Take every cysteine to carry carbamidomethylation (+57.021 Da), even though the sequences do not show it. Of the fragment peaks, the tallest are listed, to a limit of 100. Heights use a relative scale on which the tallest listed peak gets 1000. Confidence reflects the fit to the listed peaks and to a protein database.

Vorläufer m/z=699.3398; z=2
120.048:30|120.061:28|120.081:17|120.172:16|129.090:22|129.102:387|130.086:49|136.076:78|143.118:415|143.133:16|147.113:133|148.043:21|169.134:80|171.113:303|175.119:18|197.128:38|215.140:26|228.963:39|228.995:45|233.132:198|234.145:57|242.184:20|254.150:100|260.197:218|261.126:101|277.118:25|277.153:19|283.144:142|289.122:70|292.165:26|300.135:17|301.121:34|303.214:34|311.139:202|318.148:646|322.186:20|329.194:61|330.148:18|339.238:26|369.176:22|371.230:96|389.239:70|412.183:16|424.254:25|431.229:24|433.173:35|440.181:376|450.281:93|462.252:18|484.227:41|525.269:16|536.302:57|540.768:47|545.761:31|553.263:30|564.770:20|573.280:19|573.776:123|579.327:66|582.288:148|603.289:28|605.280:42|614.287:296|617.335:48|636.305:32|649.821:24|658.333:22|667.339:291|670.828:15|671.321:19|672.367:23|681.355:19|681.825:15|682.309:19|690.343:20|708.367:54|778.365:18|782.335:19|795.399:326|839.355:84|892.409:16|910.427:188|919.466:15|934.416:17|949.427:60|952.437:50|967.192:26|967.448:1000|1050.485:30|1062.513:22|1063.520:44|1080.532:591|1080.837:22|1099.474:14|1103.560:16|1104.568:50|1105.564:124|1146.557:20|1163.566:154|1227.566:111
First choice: GIM(+15.99)LGDSEEFRK
How sure: 0.99
Modified residues: oxidation on M3; Molecular formula: C59H96N16O21S; Calculated monoisotopic mass: 1396.6657 Da; Error: -0.4 ppm; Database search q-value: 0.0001; Measured neutral mass: 1396.665 Da
Labelled peaks:
120.081	Imm-F
129.102	y1-H2O
130.086	y1-NH3
143.118	a2
147.113	y1
171.113	b2
233.132	int. IM(+15.99)-CO
254.150	b3-CH4SO
261.126	int. IM(+15.99)
277.118	int. EF
300.135	b3-H2O
303.214	y2
318.148	b3
424.254	b5-CH4SO
431.229	b4
433.173	int. M(+15.99)LGD
450.281	y3
484.227	y8++
540.768	y9++
579.327	y4
582.288	y10-CH4SO++
605.280	y10-H2O++
614.287	y10++
667.339	precursor-CH4SO++
670.828	y11++
708.367	y5
795.399	y6
892.409	y7-H2O
910.427	y7
967.448	y8
1062.513	y9-H2O
1080.532	y9
1163.566	y10-CH4SO
1227.566	y10

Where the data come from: Experimental condition: organism: Metallosphaera javensis; material: whole cells; treatment: none (host monoculture). The peptides result from digestion with trypsin. Instrument = Orbitrap Exploris 480; fragmentation = HCD.